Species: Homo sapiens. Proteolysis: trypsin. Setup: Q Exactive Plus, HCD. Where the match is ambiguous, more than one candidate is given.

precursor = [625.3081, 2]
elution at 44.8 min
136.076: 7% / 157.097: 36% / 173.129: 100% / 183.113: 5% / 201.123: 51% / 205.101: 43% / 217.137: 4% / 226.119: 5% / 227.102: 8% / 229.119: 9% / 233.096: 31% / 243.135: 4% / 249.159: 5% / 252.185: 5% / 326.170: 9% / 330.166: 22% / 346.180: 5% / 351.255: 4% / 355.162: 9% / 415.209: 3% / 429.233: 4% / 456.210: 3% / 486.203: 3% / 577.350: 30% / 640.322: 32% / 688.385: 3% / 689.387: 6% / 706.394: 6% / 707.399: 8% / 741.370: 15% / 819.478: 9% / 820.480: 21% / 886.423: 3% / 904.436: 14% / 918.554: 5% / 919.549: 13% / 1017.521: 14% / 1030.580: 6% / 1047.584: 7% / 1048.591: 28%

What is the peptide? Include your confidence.
TMLYTPQEMK(+8.01)
Estimated confidence: confident, 99%

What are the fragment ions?
a2 205.101; y5 640.322; b2 233.096; y6 741.370; y8 1017.521; y7 904.436; int PQE 355.162; imm Y 136.076; b3 346.180; int PQEM 486.203; y3 415.209; y7-H2O 886.423; int TPQE 456.210

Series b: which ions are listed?
b2 and b3.

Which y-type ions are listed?
y3, y5, y6, y7 and y8.

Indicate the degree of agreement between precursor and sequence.
Error +3.4 ppm vs. calculated m/z 625.3060.

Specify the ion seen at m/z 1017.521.
The annotation at m/z 1017.521 is y8, which stands for the last 8 residues (LYTPQEMK), charge 1+.